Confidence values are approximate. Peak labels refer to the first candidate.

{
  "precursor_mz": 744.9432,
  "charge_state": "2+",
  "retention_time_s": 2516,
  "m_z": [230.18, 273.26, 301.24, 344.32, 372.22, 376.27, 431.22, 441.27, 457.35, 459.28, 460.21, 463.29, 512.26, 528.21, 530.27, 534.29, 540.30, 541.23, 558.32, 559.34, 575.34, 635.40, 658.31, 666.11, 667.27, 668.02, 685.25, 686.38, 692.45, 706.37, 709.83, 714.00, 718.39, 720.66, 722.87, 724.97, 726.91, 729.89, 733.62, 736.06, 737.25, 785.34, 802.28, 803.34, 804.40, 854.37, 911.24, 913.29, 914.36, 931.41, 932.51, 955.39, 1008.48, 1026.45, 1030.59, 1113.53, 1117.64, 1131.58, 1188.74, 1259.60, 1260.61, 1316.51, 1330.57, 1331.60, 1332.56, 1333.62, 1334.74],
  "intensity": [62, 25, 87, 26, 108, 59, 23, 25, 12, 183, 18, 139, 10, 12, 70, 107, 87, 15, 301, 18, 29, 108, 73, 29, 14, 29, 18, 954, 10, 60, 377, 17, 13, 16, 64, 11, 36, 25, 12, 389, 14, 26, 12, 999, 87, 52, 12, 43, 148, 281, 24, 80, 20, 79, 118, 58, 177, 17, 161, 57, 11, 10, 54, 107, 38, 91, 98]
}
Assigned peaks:
273.26	a1
301.24	b1
344.32	a2
372.22	b2
376.27	y1
431.22	a3
441.27	b3-H2O
459.28	b3
460.21	b3 isotope
463.29	y2
530.27	a4
534.29	y3
540.30	b4-H2O
541.23	b4-H2O isotope
558.32	b4
559.34	b4 isotope
635.40	y4
658.31	a5
686.38	b5
706.37	y5
736.06	p-H2O++
803.34	y6
804.40	y6 isotope
854.37	b7
931.41	y7
932.51	y7 isotope
955.39	b8
1008.48	b9-H2O
1026.45	b9
1030.59	y8
1113.53	b10
1117.64	y9
1188.74	y10
Candidate: [+229.1629]-AASVQPATASK[+229.1629] (almost certain, 99%)
Mods: a TMT 6/10/11-plex tag on the N-terminus and a TMT 6/10/11-plex tag on K11 | Calculated mass: 1487.8713 Da | Precursor mass error: +0.3 ppm | Source protein: Protein piccolo (Pclo, Q9QYX7) | Location: 606-616 | Organism: Mus musculus | Order not shown by the fragments: none

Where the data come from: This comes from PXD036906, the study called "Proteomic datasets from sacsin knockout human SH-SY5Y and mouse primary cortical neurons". Sample source (organism): Mus musculus. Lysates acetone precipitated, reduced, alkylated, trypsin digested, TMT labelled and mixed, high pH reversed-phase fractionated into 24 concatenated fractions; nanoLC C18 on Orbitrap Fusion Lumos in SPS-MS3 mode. Protease used: trypsin. Fragmentation by CID. Fragment masses are of low resolution, good to about 0.5 m/z.